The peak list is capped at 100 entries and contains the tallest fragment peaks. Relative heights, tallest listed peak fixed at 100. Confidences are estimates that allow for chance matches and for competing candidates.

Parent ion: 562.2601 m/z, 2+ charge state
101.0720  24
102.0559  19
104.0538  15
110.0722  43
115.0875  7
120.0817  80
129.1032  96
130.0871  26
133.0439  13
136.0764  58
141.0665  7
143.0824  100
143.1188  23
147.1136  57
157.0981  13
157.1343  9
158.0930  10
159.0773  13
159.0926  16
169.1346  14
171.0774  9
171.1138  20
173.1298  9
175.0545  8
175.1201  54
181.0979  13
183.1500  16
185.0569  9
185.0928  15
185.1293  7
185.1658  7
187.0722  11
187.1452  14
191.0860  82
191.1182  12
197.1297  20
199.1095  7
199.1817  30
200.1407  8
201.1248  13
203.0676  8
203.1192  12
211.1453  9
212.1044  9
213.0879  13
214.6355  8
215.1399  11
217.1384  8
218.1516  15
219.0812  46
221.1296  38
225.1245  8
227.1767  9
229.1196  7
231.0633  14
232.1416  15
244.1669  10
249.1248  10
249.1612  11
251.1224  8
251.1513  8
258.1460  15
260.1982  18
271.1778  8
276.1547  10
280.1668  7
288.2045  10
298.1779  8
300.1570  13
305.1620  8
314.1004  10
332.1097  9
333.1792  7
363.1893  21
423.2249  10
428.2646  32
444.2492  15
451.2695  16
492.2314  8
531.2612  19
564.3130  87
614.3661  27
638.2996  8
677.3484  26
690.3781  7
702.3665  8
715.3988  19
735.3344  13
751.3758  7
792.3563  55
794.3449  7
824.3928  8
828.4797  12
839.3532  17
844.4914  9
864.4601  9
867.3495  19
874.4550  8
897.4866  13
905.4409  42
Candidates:
#1 SMLGGWESEK (prob. 0.99)
Mods: none
Chemical formula: C48H74N12O17S
Theoretical neutral mass: 1122.5016 Da
Matched intensity: 27%
Bond coverage: 7 of 9
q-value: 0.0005
From protein: Altered inheritance of mitochondria protein 11 (AIM11, Q59LP6)
Species: Candida albicans
Precursor neutral mass: 1122.506 Da
Order not fixed by the main ion series: S1-M2, G5-W6
Assignments: 102.0559 [immonium E] | 104.0538 [immonium M] | 129.1032 [y1-H2O] | 130.0871 [y1-NH3] | 147.1136 [y1] | 159.0926 [immonium W] | 191.0860 [a2] | 219.0812 [b2] | 258.1460 [y2-H2O] | 276.1547 [y2] | 363.1893 [y3] | 492.2314 [y4] | 735.3344 [y6] | 792.3563 [y7] | 905.4409 [y8]

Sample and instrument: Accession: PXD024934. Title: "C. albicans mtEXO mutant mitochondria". Organism of origin: Candida albicans. Recorded for this sample: material: isolated mitochondria; extract: FASP trypsin digest. The proteins underwent trypsin digestion. These are HCD spectra acquired on LTQ Orbitrap Elite.